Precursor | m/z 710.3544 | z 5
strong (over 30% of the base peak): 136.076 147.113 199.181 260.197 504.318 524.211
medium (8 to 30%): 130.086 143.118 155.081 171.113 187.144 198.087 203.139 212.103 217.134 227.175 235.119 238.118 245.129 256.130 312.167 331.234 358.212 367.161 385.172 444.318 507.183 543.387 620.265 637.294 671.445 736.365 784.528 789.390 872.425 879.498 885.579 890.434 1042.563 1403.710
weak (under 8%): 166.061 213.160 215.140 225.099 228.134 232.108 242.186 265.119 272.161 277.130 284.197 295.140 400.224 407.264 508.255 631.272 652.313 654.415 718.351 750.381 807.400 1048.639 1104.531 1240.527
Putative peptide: [Carbamidomethyl]-LLPNMNDIVAVGPEHFYATNDHYFLDPFLK
Confidence: outside chance
Neutral mass: 3546.736 Da
Identified fragments: y1-NH3 130.09, imm Y 136.08, a1 143.12, y1 147.11, b1 171.11, internal AVG 228.13, y2-H2O 242.19, y2 260.20, b2 284.20, internal PFL 358.21, y3 407.26, y4 504.32, y14++ 872.43, y7 879.50, y8 1042.56

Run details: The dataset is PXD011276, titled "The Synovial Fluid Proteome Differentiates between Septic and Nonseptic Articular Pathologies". Species: Equus caballus. Conditions of this sample: material: synovial fluid; health: osteochondrosis; extract: ProteoMiner low-abundance protein enrichment, on-bead tryptic digest. The protease used was trypsin. Tandem mass spectra were obtained on Q Exactive.